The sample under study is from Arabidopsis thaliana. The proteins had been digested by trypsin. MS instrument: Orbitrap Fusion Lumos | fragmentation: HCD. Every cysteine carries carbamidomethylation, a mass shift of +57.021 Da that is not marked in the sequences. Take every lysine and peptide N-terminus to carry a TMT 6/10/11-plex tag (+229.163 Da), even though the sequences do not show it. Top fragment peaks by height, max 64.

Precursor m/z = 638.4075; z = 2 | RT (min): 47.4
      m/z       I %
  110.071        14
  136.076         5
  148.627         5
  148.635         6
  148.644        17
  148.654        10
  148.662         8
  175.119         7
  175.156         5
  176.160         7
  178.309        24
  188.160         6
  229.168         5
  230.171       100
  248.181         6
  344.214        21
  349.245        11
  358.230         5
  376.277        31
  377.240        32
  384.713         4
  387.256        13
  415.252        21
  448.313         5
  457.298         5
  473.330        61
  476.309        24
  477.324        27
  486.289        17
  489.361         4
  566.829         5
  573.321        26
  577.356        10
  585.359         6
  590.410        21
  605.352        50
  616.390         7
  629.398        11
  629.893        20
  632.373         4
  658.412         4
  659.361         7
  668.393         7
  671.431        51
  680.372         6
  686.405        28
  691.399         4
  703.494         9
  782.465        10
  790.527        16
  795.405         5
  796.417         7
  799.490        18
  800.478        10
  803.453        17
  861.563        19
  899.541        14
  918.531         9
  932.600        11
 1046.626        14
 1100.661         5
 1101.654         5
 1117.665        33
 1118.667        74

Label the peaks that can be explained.
y1 (376.277), y2 (477.324), y3 (590.410), y4 (703.494), y5 (790.527), y6 (861.563), y7 (932.600), b1 (344.214), b2 (415.252), b3 (486.289), b4 (573.321), b5 (686.405), b6 (799.490), b5-H2O (668.393), b6-NH3 (782.465), a2 (387.256), a5 (658.412), parent-H2O²⁺ (629.398), parent-NH3²⁺ (629.893), tag ion (230.171)

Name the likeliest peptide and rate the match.
1. NAASIITK: secure, 99%
Likely co-fragmented peptide: FVEPTPK, charge 2, m/z 638.39; its peaks: y2 (473.330), b2 (476.309), b3 (605.352), y4 (671.431), y5 (800.478), b5 (803.453), y6 (899.541)